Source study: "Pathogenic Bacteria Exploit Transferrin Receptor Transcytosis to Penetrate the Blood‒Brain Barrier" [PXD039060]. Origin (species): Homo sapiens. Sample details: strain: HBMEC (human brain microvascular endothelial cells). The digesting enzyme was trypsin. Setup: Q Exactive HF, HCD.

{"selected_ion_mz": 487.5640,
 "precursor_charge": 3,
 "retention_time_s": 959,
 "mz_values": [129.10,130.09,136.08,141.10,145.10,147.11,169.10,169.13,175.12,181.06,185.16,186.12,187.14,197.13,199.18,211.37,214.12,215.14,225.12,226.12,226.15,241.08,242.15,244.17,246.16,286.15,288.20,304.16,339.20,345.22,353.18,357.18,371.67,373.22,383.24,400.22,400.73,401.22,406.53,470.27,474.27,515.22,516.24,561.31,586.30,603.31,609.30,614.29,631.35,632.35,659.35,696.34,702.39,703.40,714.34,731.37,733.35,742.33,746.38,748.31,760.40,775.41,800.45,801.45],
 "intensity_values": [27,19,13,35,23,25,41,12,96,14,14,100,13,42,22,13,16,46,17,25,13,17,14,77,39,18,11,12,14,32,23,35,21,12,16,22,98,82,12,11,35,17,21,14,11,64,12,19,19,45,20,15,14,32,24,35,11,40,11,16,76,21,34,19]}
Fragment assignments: y1 +R at 175.12, y2 +E at 304.16, y3 +P at 401.22, y4 +D at 516.24, y6 +PE at 742.33, y6^2+ at 371.67, y10^2+ at 609.30, y2-H2O at 286.15
Peptide matches: {"QDPQLHPEDPER": "99%"}
Theoretical neutral mass: 1459.6692 Da; Error: +0.7 ppm; Matched intensity: 17%; Backbone bonds with an ion: 6 of 11; Order taken from the database: Q1-D2, P3-H6, P7-E8